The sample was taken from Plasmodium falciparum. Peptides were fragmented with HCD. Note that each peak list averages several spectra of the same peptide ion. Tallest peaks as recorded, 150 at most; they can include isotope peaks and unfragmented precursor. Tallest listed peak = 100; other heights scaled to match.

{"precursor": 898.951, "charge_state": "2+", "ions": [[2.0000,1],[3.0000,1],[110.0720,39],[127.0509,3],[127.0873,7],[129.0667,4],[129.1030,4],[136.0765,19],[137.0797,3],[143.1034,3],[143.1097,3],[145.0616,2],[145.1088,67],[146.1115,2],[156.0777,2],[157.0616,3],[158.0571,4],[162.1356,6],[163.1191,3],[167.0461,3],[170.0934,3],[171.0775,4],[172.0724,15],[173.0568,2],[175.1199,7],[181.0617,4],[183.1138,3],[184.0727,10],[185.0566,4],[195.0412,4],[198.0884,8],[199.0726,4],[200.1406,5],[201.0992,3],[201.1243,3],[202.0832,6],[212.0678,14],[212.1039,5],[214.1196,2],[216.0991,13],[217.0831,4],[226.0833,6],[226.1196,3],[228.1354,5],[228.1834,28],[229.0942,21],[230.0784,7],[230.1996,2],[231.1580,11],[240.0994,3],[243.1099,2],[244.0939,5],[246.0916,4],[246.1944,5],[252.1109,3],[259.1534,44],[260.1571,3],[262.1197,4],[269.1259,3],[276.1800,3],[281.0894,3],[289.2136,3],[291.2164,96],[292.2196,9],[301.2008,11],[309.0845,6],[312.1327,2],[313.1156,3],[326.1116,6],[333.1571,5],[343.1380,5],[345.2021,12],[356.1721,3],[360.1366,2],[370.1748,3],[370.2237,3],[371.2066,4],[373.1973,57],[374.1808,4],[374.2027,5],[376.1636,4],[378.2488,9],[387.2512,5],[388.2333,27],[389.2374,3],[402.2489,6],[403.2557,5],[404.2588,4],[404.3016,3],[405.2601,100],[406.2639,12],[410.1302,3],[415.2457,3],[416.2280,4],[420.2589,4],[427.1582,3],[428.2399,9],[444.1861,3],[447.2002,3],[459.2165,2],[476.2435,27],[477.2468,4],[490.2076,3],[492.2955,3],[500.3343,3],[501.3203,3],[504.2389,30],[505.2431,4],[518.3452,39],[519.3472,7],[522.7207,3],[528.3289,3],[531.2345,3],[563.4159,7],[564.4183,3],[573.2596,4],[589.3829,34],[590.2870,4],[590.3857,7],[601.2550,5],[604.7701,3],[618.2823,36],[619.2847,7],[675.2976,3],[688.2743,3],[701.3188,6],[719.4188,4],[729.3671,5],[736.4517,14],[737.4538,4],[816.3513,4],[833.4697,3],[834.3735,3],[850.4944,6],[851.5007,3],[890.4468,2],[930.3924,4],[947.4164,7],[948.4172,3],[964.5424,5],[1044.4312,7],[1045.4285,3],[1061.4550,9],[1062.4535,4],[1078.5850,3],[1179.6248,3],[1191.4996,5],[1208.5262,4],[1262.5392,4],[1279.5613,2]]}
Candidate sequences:
1. [+144.1021]-NNMNTNNNFAINK[+144.1021]	99%
Mods: an iTRAQ 4-plex tag on the N-terminus and an iTRAQ 4-plex tag on K13; Calculated monoisotopic mass: 1795.8879 Da; Matched intensity: 67%; Cleavages seen: 12 of 12; Stretches of unproven order: none
Peak annotations: y2 (405.26), y1 (291.22), tag ion (145.11), b2 (373.20), b1 (259.15), y3 (518.35), b4 (618.28), y4 (589.38), b3 (504.24), y2-NH3 (388.23), a3 (476.24), int NN (229.09), y5 (736.45), int NT (216.10), a2 (345.20), y2 M+1 (406.26), a1 (231.16), y1 M+1 (292.22), b8 (1061.46), int NT-H2O (198.09), b7 (947.42), b4 M+1 (619.28), b8-NH3 (1044.43), y3 M+1 (519.35), y4 M+1 (590.39), b5-H2O (701.32), y6 (850.49), y2-H2O (387.25), b4-NH3 (601.26), int NNN (343.14), y7 (964.54), int IN-CO (200.14), b9-NH3 (1191.50), int NFA (333.16), b2 M+1 (374.20), int IN (228.14), b3 M+1 (505.24), a4 (590.29), b8 M+1 (1062.45), int NNF (376.16), b7-NH3 (930.39), y5 M+1 (737.45), b6-NH3 (816.35), y5-NH3 (719.42), a3 M+1 (477.25), int NM (246.09), int NF (262.12), b9 (1208.53), b10-NH3 (1262.54), y8 (1078.59), y6-NH3 (833.47), int NNNF (490.21), b8-NH3 M+1 (1045.43), int NTNN (444.19), b2-NH3 (356.17), int NNFA (447.20), b7 M+1 (948.42), int NN-CO (201.10), y6 M+1 (851.50), y2-NH3 M+1 (389.24), y9 (1179.62), y3-NH3 (501.32), b1 M+1 (260.16), y3-H2O (500.33), int NMN (360.14), precursor-NH3++ (890.45), tag ion M+1 (146.11), b10 (1279.56)